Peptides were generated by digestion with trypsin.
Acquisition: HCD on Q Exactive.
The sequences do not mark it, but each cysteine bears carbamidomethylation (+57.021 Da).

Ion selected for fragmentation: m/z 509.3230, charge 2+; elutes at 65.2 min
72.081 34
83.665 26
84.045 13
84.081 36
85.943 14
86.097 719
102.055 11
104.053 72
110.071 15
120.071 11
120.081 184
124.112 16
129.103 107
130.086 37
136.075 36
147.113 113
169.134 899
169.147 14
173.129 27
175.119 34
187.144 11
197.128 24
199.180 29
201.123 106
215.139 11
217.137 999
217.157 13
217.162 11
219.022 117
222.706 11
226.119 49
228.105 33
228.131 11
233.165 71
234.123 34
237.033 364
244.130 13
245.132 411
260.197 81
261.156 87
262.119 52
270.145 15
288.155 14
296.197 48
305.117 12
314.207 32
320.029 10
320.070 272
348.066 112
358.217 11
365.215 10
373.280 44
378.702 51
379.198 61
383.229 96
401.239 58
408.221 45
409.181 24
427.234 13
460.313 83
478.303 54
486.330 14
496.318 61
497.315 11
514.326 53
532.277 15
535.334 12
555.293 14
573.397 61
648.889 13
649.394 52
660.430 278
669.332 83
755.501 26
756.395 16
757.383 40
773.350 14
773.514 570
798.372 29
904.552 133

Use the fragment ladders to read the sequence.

Neutral mass 1016.631 Da (precursor m/z 509.3230, 2+).

y ions: C-terminus first, starting mass water plus a proton (19.018):
y1 147.113: +128.095 = K
y2 260.197: +113.084 = L/I
y3 373.280: +113.083 = L/I
y4 460.313: +87.033 = S
y5 573.397: +113.084 = L/I
y6 660.430: +87.033 = S
y7 773.514: +113.084 = L/I
y8 904.552: +131.038 = M
Delta mass, final y ion to intact peptide (MH+): 113.09 = L/I

b ladder as read from the N-terminus, with a proton (1.007) as the base:
b2 245.132: +244.125 = a mass that would fit F + P, or L/I + M
b3 358.217: +113.085 = L/I

The peptide LMLSLSLLK is the match, with a theoretical mass of 1016.630 Da. The masses do not tell L from I, so that choice is not read from the ladders.

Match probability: 99%
Fragment matches: y1 147.113, y2 260.197, y3 373.280, y4 460.313, y5 573.397, y6 660.430, y7 773.514, y8 904.552, b2 245.132, b3 358.217, y1-H2O 129.103, y1-NH3 130.086, y7-H2O 755.501, b4-H2O 427.234, a2 217.137, int. LS-CO 173.129, int. LS 201.123, int. SLS-H2O 270.145, int. SLS 288.155, int. LSL-H2O 296.197, int. LSL 314.207, int. LSLS 401.239, K-NH3 immonium 84.081, L/I immonium 86.097, M immonium 104.053